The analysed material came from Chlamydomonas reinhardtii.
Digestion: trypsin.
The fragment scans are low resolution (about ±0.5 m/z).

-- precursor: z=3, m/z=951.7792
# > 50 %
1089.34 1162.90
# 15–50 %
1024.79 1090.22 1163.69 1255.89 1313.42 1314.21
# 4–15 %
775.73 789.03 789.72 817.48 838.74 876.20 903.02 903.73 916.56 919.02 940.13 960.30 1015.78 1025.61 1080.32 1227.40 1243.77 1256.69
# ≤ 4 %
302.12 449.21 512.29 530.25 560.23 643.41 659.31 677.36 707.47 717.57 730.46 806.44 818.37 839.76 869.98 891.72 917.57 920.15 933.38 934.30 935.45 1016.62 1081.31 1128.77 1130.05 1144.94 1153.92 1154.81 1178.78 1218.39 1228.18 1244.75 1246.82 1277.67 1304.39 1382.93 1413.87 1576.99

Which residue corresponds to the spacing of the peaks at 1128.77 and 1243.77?
A difference of 115.00 is observed; it matches aspartate (D), residue mass 115.03.

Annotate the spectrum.
643.41  y6
730.46  y7 +S
817.48  y8 +S
916.56  y9 +V
1128.77  y11 +IV
1243.77  y12 +D
1413.87  y14 +AV
707.47  y14^2
1576.99  y15 +Y
789.03  y15^2
838.74  y16^2 +V
903.02  y17^2 +E
960.30  y18^2 +N
1024.79  y19^2 +E
1089.34  y20^2 +E
1162.90  y21^2 +F
775.73  y21^3
1227.40  y22^2 +E
1255.89  y23^2 +G
1313.42  y24^2 +D
876.20  y24^3
919.02  y25^3 +E
530.25  b5
677.36  b6 +F
806.44  b7 +E
1015.78  y10 or y19-H2O^2
818.37  y8 iso1
917.57  y9 iso1
1244.75  y12 iso1

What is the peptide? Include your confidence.
VEDGEFEENEVYAVDIVVSSGEGKPR
Conf.: firm

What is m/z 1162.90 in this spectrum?
m/z 1162.90 represents y21^2, namely the last 21 residues (FEENEVYAVDIVVSSGEGKPR), charge 2+.

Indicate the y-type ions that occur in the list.
y6, y7, y8, y9, y11, y12, y14, y15, y16, y17, y18, y19, y20, y21, y22, y23, y24 and y25.

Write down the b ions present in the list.
b5, b6 and b7.